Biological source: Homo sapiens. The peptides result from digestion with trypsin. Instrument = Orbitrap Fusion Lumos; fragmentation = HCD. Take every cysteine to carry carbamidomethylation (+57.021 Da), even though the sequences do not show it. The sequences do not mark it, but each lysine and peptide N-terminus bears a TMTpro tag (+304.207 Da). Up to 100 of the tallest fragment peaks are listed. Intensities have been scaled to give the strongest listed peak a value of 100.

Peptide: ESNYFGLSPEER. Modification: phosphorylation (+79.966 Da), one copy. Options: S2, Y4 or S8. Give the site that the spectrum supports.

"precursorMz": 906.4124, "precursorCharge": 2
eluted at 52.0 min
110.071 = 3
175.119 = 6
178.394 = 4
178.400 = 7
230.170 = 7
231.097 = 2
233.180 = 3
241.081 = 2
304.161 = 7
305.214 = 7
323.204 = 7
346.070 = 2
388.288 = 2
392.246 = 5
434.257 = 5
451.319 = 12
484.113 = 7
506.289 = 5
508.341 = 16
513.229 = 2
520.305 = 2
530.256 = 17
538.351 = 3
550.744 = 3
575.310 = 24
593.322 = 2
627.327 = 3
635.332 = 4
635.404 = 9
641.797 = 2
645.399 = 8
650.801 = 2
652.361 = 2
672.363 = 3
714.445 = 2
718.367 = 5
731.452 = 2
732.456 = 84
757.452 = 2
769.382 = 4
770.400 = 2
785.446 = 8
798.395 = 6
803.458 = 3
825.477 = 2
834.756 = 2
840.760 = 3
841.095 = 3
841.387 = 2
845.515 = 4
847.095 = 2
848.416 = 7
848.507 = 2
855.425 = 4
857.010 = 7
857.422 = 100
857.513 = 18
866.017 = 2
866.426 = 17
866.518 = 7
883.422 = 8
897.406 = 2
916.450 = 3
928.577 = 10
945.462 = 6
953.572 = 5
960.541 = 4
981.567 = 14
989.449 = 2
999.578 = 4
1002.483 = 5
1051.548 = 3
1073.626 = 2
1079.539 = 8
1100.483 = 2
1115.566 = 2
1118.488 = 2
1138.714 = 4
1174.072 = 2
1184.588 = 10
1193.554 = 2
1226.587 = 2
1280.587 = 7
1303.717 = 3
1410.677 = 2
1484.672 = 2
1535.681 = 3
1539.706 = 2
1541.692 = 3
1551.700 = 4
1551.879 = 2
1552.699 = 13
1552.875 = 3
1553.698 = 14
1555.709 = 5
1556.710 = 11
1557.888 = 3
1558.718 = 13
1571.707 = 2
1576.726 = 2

The modification is assigned to S8: ESNYFGLS(+79.97)PEER. ion(s): b4 at 798.395, b5 at 945.462 and b6 at 1002.483 | fits: S8 | does not fit: Y4. Putting the modification on S8 matches b4 at 798.395, b5 at 945.462 and b6 at 1002.483; putting it on S2 does not.

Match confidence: 99%
Explained peaks: prec-H3PO4++ 857.422; y4 530.256; b8-H3PO4 1184.588; whole tag 305.214; y2 304.161; y11-H3PO4 1280.587; b5 945.462; y1 175.119; b4 798.395; b6 1002.483; b1 434.257; y7-H3PO4 769.382; b3 635.332; y8-H3PO4 916.450; a4 770.400; b7 1115.566; y4-NH3 513.229; b10-H3PO4 1410.677; y10-H3PO4 1193.554; prec-H2O++ 897.406